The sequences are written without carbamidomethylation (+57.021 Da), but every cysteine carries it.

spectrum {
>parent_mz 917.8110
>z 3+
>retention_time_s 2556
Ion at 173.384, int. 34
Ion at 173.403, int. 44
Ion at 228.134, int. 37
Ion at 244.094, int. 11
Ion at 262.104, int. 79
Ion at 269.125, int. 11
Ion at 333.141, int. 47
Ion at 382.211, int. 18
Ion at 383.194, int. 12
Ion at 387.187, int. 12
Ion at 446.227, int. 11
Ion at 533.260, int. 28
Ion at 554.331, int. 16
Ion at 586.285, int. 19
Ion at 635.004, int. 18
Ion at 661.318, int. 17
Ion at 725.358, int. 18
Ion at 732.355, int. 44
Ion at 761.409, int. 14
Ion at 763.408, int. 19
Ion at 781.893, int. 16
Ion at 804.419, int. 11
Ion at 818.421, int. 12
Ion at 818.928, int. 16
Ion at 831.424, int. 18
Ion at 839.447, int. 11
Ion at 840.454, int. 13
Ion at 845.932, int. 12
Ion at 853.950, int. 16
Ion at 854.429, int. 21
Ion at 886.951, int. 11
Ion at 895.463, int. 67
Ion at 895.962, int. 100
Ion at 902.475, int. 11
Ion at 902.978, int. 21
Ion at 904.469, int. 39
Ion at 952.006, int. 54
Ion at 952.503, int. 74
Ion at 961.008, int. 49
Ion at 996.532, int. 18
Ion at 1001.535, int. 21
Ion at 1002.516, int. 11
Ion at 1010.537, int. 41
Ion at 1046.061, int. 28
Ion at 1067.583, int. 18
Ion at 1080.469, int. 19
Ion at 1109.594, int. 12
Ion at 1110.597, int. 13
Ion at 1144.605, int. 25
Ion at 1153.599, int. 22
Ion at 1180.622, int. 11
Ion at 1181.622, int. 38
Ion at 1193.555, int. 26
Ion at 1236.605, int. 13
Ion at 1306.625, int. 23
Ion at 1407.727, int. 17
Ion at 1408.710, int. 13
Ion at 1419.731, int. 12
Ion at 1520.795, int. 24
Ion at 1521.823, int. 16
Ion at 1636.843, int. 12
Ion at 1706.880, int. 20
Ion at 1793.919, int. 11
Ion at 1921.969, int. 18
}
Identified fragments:
- 262.104: y2
- 333.141: y3
- 446.227: y4
- 533.260: y5
- 661.318: y6
- 732.355: y7
- 831.424: y8
- 228.134: b2
- 554.331: b5
- 1067.583: b9
- 1181.622: b10
- 1407.727: b12
- 1520.795: b13
- 818.421: b14^2+
- 1706.880: b15
- 853.950: b15^2+
- 904.469: b16^2+
- 961.008: b17^2+
- 1010.537: b18^2+
- 1046.061: b19^2+
- 1153.599: b21^2+
- 244.094: y2-H2O
- 895.463: b16-H2O^2+
- 895.962: b16-NH3^2+
- 952.006: b17-H2O^2+
- 952.503: b17-NH3^2+
- 1001.535: b18-H2O^2+
- 1144.605: b21-H2O^2+
- 387.187: int(SIAD)
- 818.928: b14^2+ 13C
Plausible peptides:
  VQLNVEEVRNPELDATLVAQSIADQ (prob. 99%)
Monoisotopic mass: 2750.4087 Da
Mass error: +0.9 ppm
Intensity explained: 64%
Bond coverage: 16 of 24
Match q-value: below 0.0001
Precursor neutral mass: 2750.411 Da
Cleavage: one end was not made by the enzyme
Order taken from the database: V1-Q2, L3-V5, E6-R9, P11-E12, D24-Q25

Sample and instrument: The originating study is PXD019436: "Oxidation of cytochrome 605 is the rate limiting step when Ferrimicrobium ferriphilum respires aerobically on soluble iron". The sample under study is from Ferrimicrobium acidiphilum DSM 19497. The sample: run type: fraction series; strain: DSM 19497; material: cells; fraction: basic reverse phase fraction 09. Digestion was done with trypsin. Fragmentation: HCD; instrument: Orbitrap Fusion.